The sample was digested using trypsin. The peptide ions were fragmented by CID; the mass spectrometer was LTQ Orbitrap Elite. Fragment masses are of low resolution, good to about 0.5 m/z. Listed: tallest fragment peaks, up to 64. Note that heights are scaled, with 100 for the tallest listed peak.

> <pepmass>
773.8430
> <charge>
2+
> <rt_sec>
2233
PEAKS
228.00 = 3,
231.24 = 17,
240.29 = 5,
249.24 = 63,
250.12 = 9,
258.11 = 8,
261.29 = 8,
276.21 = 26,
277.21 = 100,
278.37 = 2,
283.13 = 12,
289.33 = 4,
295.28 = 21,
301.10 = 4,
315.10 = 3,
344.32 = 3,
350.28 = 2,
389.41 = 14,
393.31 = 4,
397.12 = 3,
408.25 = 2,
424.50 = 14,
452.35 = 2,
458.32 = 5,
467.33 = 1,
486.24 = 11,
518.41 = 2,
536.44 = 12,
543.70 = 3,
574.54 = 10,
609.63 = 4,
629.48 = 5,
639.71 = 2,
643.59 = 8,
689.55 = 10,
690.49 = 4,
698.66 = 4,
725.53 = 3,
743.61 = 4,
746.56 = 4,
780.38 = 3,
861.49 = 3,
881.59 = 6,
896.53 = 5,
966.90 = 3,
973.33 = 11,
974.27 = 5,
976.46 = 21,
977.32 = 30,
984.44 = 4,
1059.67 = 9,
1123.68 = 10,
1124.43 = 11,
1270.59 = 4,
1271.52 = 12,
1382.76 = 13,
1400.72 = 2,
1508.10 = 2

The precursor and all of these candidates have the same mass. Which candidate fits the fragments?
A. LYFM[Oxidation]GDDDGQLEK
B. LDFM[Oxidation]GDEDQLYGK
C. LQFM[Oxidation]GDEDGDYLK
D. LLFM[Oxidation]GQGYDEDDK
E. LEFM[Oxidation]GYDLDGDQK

LYFM[Oxidation]GDDDGQLEK, labeled A. Matching b and y ions: 13 for A, 1 for B, 4 for C, 1 for D and 1 for E.

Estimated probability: 99%
Identified fragments: 276.21 = y2, 389.41 = y3, 574.54 = y5, 689.55 = y6, 976.46 = y9, 1123.68 = y10, 1270.59 = y11, 277.21 = b2, 424.50 = b3, 743.61 = b6, 973.33 = b8, 1271.52 = b11, 1400.72 = b12, 258.11 = y2-H2O, 725.53 = b6-H2O, 1382.76 = b12-H2O, 249.24 = a2, 690.49 = y6 isotope, 974.27 = b8 isotope